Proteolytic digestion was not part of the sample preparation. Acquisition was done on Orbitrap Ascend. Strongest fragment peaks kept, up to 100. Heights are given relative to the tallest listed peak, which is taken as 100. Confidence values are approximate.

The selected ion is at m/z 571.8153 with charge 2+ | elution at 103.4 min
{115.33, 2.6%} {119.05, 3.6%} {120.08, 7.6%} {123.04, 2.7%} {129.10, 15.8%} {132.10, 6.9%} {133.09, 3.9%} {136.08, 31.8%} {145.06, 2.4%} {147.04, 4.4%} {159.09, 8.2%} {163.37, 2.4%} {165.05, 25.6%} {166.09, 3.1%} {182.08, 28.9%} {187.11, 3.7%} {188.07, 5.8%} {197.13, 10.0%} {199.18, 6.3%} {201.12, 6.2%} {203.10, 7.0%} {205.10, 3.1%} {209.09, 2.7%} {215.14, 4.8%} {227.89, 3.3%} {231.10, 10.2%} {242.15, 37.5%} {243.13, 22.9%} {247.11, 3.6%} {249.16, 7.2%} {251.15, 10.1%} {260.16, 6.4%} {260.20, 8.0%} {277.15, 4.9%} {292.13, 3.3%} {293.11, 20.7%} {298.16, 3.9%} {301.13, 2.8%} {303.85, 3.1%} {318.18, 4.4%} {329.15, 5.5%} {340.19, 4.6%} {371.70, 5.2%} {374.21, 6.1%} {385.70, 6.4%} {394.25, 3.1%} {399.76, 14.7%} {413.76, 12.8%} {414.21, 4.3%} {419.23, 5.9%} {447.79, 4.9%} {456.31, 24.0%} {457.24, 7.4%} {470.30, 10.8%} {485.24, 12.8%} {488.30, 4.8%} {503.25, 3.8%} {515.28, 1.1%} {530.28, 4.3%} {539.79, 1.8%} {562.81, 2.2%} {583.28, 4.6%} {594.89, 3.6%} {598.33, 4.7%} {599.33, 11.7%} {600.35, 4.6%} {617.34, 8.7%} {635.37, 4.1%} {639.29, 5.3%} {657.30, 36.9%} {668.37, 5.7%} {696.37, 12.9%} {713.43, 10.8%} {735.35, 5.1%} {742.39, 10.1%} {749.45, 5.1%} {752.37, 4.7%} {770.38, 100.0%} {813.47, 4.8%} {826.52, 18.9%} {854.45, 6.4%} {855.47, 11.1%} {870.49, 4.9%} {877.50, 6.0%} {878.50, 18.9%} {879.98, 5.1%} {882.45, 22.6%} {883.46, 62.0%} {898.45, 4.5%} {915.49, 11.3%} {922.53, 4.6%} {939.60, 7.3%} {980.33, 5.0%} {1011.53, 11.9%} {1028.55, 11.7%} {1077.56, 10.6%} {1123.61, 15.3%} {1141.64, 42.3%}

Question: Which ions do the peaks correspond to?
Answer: y1 132.10, y2 260.16, b2 251.15, b3 414.21, b5 657.30, b5++ 329.15, b6 770.38, b6++ 385.70, b7 883.46, b8 1011.53, y2-H2O 242.15, y2-NH3 243.13, b5-H2O 639.29, b6-H2O 752.37, a6 742.39, parent-H2O++ 562.81, immonium Y 136.08

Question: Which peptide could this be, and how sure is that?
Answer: LHYQDLLQL
ID confidence: firm, 99%